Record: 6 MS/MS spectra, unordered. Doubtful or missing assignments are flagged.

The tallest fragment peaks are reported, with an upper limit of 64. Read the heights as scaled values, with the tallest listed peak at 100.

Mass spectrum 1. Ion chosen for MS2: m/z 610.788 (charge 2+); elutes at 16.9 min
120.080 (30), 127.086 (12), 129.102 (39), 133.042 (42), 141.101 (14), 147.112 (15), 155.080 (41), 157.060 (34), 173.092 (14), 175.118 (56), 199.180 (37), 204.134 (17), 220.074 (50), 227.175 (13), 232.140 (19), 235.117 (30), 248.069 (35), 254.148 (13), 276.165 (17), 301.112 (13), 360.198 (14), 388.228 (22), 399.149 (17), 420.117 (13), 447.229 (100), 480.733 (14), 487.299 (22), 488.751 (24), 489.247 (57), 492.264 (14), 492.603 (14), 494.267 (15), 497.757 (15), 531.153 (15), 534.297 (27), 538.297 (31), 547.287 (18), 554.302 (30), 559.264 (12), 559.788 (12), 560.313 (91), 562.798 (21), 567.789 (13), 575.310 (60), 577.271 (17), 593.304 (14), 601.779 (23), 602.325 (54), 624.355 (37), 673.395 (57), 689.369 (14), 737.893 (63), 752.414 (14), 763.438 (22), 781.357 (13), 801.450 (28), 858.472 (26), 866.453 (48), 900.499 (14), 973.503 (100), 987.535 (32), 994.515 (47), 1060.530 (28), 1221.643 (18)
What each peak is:
m/z 175.118: y1 +R
m/z 232.140: y2 +G
m/z 360.198: y3 +Q
m/z 447.229: y4 +S
m/z 560.313: y5 +I
m/z 673.395: y6 +I
m/z 801.450: y7 +Q
m/z 858.472: y8 +G
m/z 973.503: y9 +N[+0.9840]
m/z 1060.530: y10 +S
m/z 248.069: b2 +C[+57.0215]S
m/z 420.117: b4 +N[+0.9840]G
m/z 531.153: b5-NH3
m/z 133.042: a1
m/z 220.074: a2
m/z 601.779: prec-H2O^2
m/z 301.112: N[+0.9840]GQ internal
Candidate: C[+57.0215]SN[+0.9840]GQIISQGR [near certain, 99%]
Modified residues: carbamidomethylation on C1 and deamidation on N3; Organism: Caenorhabditis elegans

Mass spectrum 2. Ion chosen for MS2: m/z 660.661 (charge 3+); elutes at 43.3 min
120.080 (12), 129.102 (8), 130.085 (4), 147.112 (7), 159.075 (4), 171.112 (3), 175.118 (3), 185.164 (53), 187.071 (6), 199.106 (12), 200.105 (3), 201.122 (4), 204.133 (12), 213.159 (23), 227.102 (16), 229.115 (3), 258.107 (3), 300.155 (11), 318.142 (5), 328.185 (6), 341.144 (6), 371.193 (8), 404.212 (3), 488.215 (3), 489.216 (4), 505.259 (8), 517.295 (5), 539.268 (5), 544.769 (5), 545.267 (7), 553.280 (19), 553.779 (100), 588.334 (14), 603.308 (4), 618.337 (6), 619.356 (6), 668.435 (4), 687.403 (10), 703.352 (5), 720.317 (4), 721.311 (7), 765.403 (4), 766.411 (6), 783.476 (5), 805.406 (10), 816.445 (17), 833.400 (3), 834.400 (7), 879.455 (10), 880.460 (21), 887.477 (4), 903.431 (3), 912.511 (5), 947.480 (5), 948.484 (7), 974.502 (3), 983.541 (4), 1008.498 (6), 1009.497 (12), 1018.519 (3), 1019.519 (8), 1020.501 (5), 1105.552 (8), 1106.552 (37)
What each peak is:
m/z 147.112: y1 +K
m/z 517.295: y5
m/z 588.334: y6 +A
m/z 687.403: y7 +V
m/z 816.445: y8 +E
m/z 887.477: y9 +A
m/z 974.502: y10 +S
m/z 213.159: b2 +LV
m/z 328.185: b3 +D
m/z 129.102: y1-H2O
m/z 130.085: y1-NH3
m/z 201.122: y2-NH3
m/z 185.164: a2
m/z 258.107: AAD internal
m/z 300.155: AEV internal
m/z 371.193: AEVA internal
Candidate: LVDISM[+15.9949]DTNSAEVAADLAK picked at isotope +1 [near certain, 99%]
Modified residues: oxidation on M6; Organism: Caenorhabditis elegans

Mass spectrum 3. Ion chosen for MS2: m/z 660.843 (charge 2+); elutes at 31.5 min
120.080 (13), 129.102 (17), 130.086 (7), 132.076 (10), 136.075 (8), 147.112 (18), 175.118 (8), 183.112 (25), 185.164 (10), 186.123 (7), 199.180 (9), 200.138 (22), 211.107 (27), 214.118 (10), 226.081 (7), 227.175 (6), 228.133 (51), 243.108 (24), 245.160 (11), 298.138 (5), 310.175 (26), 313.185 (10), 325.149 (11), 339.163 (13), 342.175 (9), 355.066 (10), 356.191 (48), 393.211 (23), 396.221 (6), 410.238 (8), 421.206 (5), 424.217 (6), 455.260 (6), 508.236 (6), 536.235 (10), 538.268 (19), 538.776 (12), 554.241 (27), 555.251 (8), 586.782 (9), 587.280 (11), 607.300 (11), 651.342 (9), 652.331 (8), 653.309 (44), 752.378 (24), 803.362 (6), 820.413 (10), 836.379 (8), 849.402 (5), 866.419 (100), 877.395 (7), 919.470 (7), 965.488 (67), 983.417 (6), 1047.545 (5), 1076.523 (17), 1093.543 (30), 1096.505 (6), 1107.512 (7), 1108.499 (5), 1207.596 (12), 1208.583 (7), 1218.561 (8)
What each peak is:
m/z 147.112: y1 +K
m/z 310.175: y2 +Y
m/z 554.241: y4 +S[+27.9949]E
m/z 653.309: y5 +V
m/z 752.378: y6 +V
m/z 866.419: y7 +N
m/z 965.488: y8 +V
m/z 1093.543: y9 +Q
m/z 1207.596: y10 +N
m/z 228.133: b2 +LN
m/z 356.191: b3 +Q
m/z 455.260: b4 +V
m/z 129.102: y1-H2O
m/z 130.086: y1-NH3
m/z 421.206: y3-H2O
m/z 536.235: y4-H2O
m/z 849.402: y7-NH3
m/z 1076.523: y9-NH3
m/z 538.268: y9-H2O^2
m/z 211.107: b2-NH3
m/z 339.163: b3-NH3
m/z 651.342: b6-NH3
m/z 200.138: a2
m/z 652.331: prec-NH3^2
m/z 186.123: VN-CO internal
m/z 214.118: VN internal
m/z 243.108: NQ internal
m/z 313.185: VNV internal
m/z 342.175: NQV internal
m/z 136.075: Imm-Y
Candidate: LNQVNVVS[+27.9949]EYK [very likely, 90%]
Modified residues: formylation on S8

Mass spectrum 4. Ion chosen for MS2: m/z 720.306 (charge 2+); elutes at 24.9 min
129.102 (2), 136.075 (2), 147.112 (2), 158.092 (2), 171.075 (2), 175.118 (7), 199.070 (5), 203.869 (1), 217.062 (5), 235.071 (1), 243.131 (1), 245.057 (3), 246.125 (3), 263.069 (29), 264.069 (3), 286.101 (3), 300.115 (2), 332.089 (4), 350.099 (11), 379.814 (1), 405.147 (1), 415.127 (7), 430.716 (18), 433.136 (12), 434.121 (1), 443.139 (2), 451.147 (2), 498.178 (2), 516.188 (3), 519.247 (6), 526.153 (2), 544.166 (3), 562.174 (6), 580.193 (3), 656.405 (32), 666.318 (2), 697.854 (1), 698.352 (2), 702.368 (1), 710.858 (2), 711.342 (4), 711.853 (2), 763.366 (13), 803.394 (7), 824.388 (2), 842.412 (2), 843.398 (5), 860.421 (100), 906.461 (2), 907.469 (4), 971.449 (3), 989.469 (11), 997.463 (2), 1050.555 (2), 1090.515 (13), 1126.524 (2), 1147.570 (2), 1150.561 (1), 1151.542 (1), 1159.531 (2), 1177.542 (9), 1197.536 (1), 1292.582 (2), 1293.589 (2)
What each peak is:
m/z 175.118: y1 +R
m/z 519.247: y4 +SE[+57.0215]A
m/z 666.318: y5 +F
m/z 763.366: y6 +P
m/z 860.421: y7 +P
m/z 430.716: y7^2
m/z 989.469: y8 +E
m/z 1090.515: y9 +T
m/z 1177.542: y10 +S
m/z 1292.582: y11 +D
m/z 263.069: b2 +M[+15.9949]D
m/z 350.099: b3 +S
m/z 451.147: b4 +T
m/z 580.193: b5 +E
m/z 158.092: y1-NH3
m/z 842.412: y7-H2O
m/z 843.398: y7-NH3
m/z 971.449: y8-H2O
m/z 1159.531: y10-H2O
m/z 199.070: b2-CH4SO
m/z 245.057: b2-H2O
m/z 286.101: b3-CH4SO
m/z 332.089: b3-H2O
m/z 433.136: b4-H2O
m/z 516.188: b5-CH4SO
m/z 562.174: b5-H2O
m/z 235.071: a2
m/z 1293.589: y11 13C
Candidate: M[+15.9949]DSTEPPFSE[+57.0215]AR [likely, 70%]

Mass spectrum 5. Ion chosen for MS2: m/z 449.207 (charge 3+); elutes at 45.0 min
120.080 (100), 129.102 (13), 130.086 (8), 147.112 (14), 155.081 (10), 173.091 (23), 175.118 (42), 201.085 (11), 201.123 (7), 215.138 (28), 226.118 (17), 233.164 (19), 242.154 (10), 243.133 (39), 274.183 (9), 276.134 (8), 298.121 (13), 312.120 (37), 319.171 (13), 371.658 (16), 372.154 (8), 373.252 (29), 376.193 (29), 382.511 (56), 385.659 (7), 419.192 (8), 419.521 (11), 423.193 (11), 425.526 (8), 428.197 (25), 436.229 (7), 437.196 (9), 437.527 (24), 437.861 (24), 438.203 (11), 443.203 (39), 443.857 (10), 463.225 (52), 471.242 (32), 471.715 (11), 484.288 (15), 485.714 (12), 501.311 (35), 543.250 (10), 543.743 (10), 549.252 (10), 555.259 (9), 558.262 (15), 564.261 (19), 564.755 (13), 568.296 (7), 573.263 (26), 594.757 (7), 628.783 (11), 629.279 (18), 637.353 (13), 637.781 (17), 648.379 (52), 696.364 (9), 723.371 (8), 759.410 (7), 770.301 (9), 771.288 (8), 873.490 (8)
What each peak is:
m/z 175.118: y1 +R
m/z 319.171: y3 +GS
m/z 376.193: y4 +G
m/z 463.225: y5 +S
m/z 723.371: y7 +FL
m/z 573.263: y11^2
m/z 382.511: y11^3
m/z 637.781: y12^2 +E
m/z 425.526: y12^3
m/z 201.085: b2 +AE
m/z 770.301: b7
m/z 564.261: y11-H2O^2
m/z 564.755: y11-NH3^2
m/z 628.783: y12-H2O^2
m/z 629.279: y12-NH3^2
m/z 173.091: a2
m/z 443.203: prec-H2O^3
m/z 120.080: Imm-F
Candidate: AEGVVEFLSGGSR with a calcium ion in place of two protons (+37.947 Da); the site is not settled [very likely, 90%]
Organism: Caenorhabditis elegans

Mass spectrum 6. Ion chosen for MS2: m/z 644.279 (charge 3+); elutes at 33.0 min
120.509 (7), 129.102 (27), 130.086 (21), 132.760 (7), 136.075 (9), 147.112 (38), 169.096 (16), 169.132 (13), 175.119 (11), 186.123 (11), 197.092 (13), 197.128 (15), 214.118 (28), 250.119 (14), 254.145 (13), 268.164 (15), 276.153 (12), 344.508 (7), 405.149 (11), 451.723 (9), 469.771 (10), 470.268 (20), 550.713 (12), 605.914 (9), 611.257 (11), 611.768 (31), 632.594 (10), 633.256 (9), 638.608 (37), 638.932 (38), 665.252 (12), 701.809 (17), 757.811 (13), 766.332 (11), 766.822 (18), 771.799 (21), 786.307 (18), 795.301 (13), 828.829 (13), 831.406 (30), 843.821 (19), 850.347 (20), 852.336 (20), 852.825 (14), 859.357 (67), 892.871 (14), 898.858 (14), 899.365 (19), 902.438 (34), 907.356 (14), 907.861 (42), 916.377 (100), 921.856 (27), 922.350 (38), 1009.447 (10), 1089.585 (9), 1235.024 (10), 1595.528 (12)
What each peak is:
m/z 147.112: y1 +K
m/z 276.153: y2 +E
m/z 831.406: y7
m/z 701.809: y11^2
m/z 766.332: y12^2 +E
m/z 859.357: y14^2 +GE
m/z 916.377: y15^2 +N
m/z 611.257: y15^3
m/z 214.118: b2 +VN
m/z 129.102: y1-H2O
m/z 130.086: y1-NH3
m/z 757.811: y12-NH3^2
m/z 850.347: y14-H2O^2
m/z 907.861: y15-NH3^2
m/z 197.092: b2-NH3
m/z 186.123: a2
m/z 638.608: prec-NH3^3
m/z 136.075: Imm-Y
Candidate: VNGEEIEYQPESEIEK + a calcium ion in place of two protons (+37.947 Da) (site open) [toss-up, 40%]

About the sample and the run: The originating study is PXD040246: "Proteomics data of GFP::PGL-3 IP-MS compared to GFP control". Organism of origin: Caenorhabditis elegans. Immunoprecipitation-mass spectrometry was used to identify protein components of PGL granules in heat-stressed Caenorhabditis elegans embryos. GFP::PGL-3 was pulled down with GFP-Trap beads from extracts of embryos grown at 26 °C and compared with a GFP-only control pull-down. Sample details: material: embryos; treatment: heat stress (26 °C); extract: GFP-Trap immunoprecipitation. Digestion: trypsin. Mass spectrometer: Orbitrap Exploris 480. Fragmentation method: HCD.